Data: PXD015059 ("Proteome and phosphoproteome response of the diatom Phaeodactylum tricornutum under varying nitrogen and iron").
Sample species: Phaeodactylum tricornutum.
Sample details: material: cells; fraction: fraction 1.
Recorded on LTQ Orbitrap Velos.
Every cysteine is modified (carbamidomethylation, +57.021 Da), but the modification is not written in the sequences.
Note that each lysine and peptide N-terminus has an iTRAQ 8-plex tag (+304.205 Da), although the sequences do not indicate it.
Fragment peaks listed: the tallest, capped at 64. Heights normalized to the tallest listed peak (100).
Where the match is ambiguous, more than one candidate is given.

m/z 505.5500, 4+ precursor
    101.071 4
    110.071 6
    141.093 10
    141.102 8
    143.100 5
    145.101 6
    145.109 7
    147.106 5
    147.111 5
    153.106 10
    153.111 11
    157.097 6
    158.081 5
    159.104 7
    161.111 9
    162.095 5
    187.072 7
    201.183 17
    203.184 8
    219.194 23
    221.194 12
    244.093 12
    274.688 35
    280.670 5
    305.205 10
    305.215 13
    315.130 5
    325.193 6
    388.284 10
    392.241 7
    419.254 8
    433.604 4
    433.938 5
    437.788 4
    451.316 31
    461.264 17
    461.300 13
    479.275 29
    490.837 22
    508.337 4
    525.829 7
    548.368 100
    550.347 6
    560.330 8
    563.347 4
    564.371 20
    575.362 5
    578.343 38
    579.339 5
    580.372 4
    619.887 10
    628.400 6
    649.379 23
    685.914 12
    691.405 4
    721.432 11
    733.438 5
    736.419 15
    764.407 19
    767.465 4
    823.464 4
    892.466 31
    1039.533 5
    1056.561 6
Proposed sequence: SSVADQFKPK [99%]
Mods: only the fixed ones | Formula: C70[13C]21H151N22[15N]3O25 | Calculated mass: 2018.1929 Da | Precursor mass error: -10.9 ppm | Matched intensity: 65% | Backbone bonds with an ion: 9 of 9 | Precursor neutral mass: 2018.171 Da | Residues the ladder does not order: none
Annotated peaks:
451.32: y1
548.37: y2
274.69: y2^2+
490.84: y3^2+
564.37: y4^2+
628.40: y5^2+
685.91: y6^2+
721.43: y7^2+
392.24: b1
479.28: b2
578.34: b3
649.38: b4
764.41: b5
892.47: b6
1039.53: b7
736.42: b8^2+
619.89: y5-NH3^2+
461.26: b2-H2O
560.33: b3-H2O
550.35: a3
187.07: internal AD
244.09: internal DQ
315.13: internal ADQ
580.37: internal FK
823.46: internal DQFK
101.07: Q immonium
305.22: tag ion
579.34: b3 isotope